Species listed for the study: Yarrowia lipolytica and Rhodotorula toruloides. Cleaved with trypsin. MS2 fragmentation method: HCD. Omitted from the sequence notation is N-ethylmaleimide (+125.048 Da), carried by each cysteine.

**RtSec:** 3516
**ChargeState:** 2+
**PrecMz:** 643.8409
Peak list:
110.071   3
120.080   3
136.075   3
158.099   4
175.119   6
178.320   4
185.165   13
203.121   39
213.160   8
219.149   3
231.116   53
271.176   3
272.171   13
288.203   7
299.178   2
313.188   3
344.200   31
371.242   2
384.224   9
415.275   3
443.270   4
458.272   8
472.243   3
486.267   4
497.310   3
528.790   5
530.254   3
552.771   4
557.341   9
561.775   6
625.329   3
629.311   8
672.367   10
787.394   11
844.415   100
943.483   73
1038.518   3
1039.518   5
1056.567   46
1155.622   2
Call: MVIVGDDVSVPR (prob. 99%)
Monoisotopic mass: 1285.6700 Da; Precursor mass error: -2.2 ppm; Explained intensity: 84%; Cleavages seen: 10 of 11; Stretches of unproven order: M1-V2
Labelled peaks:
175.119: y1+
185.165: internal VI-CO
203.121: a2+
213.160: internal VI
231.116: b2+
272.171: y2+
344.200: b3+
371.242: y3+
415.275: a4+
443.270: b4+
458.272: y4+
472.243: y9++
528.790: y10++
557.341: y5+
672.367: y6+
787.394: y7+
844.415: y8+
943.483: y9+
1056.567: y10+